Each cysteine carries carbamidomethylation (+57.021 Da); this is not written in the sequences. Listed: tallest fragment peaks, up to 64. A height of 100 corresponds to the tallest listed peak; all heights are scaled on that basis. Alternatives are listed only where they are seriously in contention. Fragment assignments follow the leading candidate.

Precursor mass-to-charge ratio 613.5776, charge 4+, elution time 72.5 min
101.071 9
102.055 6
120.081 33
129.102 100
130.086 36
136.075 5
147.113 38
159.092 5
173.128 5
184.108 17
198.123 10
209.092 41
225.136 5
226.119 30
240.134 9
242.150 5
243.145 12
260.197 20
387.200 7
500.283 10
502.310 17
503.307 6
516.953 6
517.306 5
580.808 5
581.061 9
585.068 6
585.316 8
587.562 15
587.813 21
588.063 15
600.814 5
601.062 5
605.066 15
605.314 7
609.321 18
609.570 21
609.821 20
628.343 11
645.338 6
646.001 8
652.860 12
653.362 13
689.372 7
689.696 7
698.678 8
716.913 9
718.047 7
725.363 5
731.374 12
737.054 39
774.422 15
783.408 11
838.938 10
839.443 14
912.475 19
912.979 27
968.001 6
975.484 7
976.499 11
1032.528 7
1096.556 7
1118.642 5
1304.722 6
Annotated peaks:
147.113  y1
260.197  y2
502.310  y8(2+)
1118.642  y9
1304.722  y10
652.860  y10(2+)
716.913  y11(2+)
774.422  y12(2+)
838.938  y13(2+)
912.475  y14(2+)
976.499  y15(2+)
718.047  y17(3+)
737.054  y18(3+)
585.068  y19(4+)
243.145  b2
387.200  b4
500.283  b5
628.343  b6
1096.556  b18(2+)
731.374  b18(3+)
129.102  y1-H2O
130.086  y1-NH3
968.001  y15-NH3(2+)
225.136  b2-H2O
226.119  b2-NH3
609.321  p-NH3(4+)
242.150  int(LQ)
101.071  imm(Q)
102.055  imm(E)
120.081  imm(F)
159.092  imm(W)
585.316  y19(4+) M+1
609.570  p-NH3(4+) M+1
609.821  p-NH3(4+) M+2
653.362  y10(2+) M+1
839.443  y13(2+) M+1
912.979  y14(2+) M+1
Assignment: NKGSLQFEDKWDFMRPIVLK
Assignment confidence: very high
Competing matches: -
Formula: C113H175N29O30S; Theoretical neutral mass: 2450.2780 Da; Precursor mass error: +1.3 ppm; Matched intensity: 70%; Backbone bonds with an ion: 14 of 19; From protein: Cullin-5 (CUL5, Q93034); Precursor neutral mass: 2450.281 Da; Order not shown by the fragments: F13-V18

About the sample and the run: Biological source: Homo sapiens. Recorded for this sample: extract: whole proteome; method: triplex SILAC (light/medium/heavy), basic reversed-phase fractionation, Q Exactive; silac mix: light DMSO, medium lenalidomide 1 uM, heavy lenalidomide 10 uM; fraction: 03. Cleavage enzyme: trypsin. How were the ions fragmented? By HCD.